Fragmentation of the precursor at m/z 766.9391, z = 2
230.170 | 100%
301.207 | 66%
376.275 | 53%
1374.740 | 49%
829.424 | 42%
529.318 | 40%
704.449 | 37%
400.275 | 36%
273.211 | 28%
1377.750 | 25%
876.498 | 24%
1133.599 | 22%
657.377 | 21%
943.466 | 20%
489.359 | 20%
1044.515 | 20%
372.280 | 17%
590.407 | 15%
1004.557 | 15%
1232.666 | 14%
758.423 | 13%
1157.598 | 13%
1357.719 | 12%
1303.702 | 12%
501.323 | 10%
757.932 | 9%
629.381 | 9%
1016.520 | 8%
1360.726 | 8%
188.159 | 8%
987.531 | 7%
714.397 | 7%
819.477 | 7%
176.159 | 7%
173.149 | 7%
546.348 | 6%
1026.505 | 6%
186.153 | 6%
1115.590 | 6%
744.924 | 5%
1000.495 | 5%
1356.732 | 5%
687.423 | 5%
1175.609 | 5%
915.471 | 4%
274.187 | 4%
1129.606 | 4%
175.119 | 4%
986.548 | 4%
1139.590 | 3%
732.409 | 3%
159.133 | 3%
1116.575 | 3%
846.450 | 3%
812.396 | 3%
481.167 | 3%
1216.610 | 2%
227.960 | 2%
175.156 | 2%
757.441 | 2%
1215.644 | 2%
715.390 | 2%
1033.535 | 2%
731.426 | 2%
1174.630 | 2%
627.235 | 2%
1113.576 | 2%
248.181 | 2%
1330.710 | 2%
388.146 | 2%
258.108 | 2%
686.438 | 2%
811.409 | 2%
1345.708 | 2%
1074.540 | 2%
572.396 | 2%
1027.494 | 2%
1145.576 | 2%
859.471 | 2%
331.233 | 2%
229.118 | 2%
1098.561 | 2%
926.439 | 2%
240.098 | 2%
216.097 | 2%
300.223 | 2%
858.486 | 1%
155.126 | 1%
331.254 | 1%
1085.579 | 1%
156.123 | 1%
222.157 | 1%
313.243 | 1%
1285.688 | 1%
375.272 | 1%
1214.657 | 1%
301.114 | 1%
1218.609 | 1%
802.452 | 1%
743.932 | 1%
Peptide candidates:
- [TMT6plex]-AVEQGDNTLK[TMT6plex] (99%)
PTMs: a TMT 6/10/11-plex tag on the N-terminus and a TMT 6/10/11-plex tag on K10 | Elemental formula: C60[13C]8H115N15[15N]2O22 | Calculated monoisotopic mass: 1531.8612 Da | Precursor error: +1.6 ppm | Share of listed intensity explained: 76% | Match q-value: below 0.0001 | Protein: Laminin subunit gamma-1 (LanB2, P15215) | Location: 1382-1391 | Species: Drosophila melanogaster | Residues whose order the peaks leave open: none
Annotated peaks:
| m/z | ion |
|---|---|
| 230.170 | tag ion |
| 301.207 | b1 |
| 376.275 | y1 |
| 829.424 | b6 |
| 529.318 | b3 |
| 704.449 | y4 |
| 400.275 | b2 |
| 273.211 | a1 |
| 876.498 | y6 |
| 1133.599 | y8 |
| 657.377 | b4 |
| 943.466 | b7 |
| 489.359 | y2 |
| 1044.515 | b8 |
| 372.280 | a2 |
| 590.407 | y3 |
| 1004.557 | y7 |
| 1232.666 | y9 |
| 758.423 | parent-NH3^2 |
| 1157.598 | b9 |
| 501.323 | a3 |
| 757.932 | parent-H2O^2 |
| 629.381 | a4 |
| 1016.520 | a8 |
| 987.531 | y7-NH3 |
| 714.397 | b5 |
| 819.477 | y5 |
| 1026.505 | b8-H2O |
| 1115.590 | y8-H2O |
| 687.423 | y4-NH3 |
| 915.471 | a7 |
| 1129.606 | a9 |
| 986.548 | y7-H2O |
| 1139.590 | b9-H2O |
| 1116.575 | y8-NH3 |
| 812.396 | b6-NH3 |
| 1215.644 | y9-NH3 |
| 388.146 | int(GDNT) |
| 258.108 | int(EQ) |
| 686.438 | y4-H2O |
| 811.409 | b6-H2O |
| 572.396 | y3-H2O |
| 1027.494 | b8-NH3 |
| 859.471 | y6-NH3 |
| 229.118 | int(VE) |
| 926.439 | b7-NH3 |
| 240.098 | int(EQ-H2O) |
| 216.097 | int(NT) |
| 858.486 | y6-H2O |
| 1214.657 | y9-H2O |
| 301.114 | int(QGD) |
| 802.452 | y5-NH3 |

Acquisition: Organism: Drosophila melanogaster. Cleaved with trypsin. Data were collected with HCD fragmentation on Orbitrap Fusion.